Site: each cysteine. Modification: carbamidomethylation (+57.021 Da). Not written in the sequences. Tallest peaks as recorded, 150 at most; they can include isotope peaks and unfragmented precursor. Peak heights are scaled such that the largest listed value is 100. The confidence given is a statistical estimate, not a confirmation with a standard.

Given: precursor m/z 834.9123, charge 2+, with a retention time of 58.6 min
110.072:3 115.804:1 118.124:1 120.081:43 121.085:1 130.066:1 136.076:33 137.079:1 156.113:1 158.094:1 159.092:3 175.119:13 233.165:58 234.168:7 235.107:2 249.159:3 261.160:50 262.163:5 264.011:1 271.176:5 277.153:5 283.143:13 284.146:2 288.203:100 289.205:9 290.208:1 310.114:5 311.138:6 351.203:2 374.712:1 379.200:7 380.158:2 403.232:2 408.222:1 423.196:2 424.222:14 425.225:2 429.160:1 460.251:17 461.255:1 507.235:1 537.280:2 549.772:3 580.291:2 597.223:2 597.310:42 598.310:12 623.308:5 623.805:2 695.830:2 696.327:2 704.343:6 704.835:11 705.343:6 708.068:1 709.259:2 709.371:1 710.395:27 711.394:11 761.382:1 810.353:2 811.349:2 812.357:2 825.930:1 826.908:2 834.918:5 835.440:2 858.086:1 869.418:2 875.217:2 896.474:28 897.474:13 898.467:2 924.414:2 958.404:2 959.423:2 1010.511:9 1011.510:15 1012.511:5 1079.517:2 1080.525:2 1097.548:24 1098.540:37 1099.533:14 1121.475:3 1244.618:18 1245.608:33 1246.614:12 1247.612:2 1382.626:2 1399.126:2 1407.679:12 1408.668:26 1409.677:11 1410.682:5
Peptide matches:
  FLYFSN[Deamidated]WLHGDLR, 0.99
PTMs: deamidation on N6; Molecular formula: C81H109N19O20; Theoretical neutral mass: 1667.8096 Da; Mass error: +0.3 ppm; Explained intensity: 84%; Source protein: Methanethiol oxidase (SELENBP1, Q13228); Residues: 321-333; Protein's organism: Homo sapiens; Neutral mass: 1667.810 Da; Order not shown by the fragments: none
Fragment matches: 175.119: y1; 288.203: y2; 403.232: y3; 460.251: y4; 597.310: y5; 710.395: y6; 896.474: y7; 1011.510: y8; 1098.540: y9; 549.772: y9^2+; 1245.608: y10; 623.308: y10^2+; 1408.668: y11; 704.835: y11^2+; 761.382: y12^2+; 261.160: b2; 424.222: b3; 959.423: b7; 158.094: y1-NH3; 271.176: y2-NH3; 580.291: y5-NH3; 1080.525: y9-H2O; 695.830: y11-H2O^2+; 696.327: y11-NH3^2+; 233.165: a2; 834.918: prec^2+; 235.107: int FS; 249.159: int LY-CO; 277.153: int LY; 283.143: int YF-CO; 310.114: int HGD; 311.138: int YF; 423.196: int LHGD; 110.072: Imm-H; 120.081: Imm-F; 136.076: Imm-Y; 159.092: Imm-W; 121.085: Imm-F 13C; 137.079: Imm-Y 13C; 234.168: a2 13C; 262.163: b2 13C; 284.146: int YF-CO 13C; 289.205: y2 13C; 290.208: y2 13C2; 425.225: b3 13C; 461.255: y4 13C; 598.310: y5 13C; 623.805: y10^2+ 13C; 705.343: y11^2+ 13C; 711.394: y6 13C; 897.474: y7 13C; 1012.511: y8 13C; 1246.614: y10 13C; 1247.612: y10 13C2; 1409.677: y11 13C; 1410.682: y11 13C2

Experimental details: The sample was obtained from Homo sapiens. Digested with trypsin. Ions fragmented via HCD.